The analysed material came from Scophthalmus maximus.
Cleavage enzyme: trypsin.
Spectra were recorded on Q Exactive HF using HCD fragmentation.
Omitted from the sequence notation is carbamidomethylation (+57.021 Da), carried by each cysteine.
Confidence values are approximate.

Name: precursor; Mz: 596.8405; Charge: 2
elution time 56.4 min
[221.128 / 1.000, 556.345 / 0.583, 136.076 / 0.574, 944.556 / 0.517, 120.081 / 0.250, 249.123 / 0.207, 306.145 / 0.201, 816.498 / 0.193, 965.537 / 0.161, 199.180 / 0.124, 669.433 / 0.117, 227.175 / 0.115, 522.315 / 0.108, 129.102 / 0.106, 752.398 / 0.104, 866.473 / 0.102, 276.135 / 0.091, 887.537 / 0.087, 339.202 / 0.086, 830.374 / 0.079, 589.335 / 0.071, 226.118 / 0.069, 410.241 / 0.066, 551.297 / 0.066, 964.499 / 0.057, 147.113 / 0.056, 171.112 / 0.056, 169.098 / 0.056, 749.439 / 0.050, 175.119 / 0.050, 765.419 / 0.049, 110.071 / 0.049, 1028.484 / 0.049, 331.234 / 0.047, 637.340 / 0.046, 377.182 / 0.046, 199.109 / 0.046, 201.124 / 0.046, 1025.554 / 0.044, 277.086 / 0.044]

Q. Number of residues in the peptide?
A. It contains 11 residues.

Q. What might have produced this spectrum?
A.
* TFGAFIPQIAK (confident)

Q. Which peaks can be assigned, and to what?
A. 147.113 is y1, 331.234 is y3, 556.345 is y5, 669.433 is y6, 816.498 is y7, 887.537 is y8, 944.556 is y9, 249.123 is b2, 306.145 is b3, 377.182 is b4, 637.340 is b6, 129.102 is y1-H2O, 201.124 is y2-NH3, 221.128 is a2, 226.118 is int PQ, 276.135 is int FGA, 339.202 is int IPQ, 410.241 is int PQIA, 120.081 is immonium F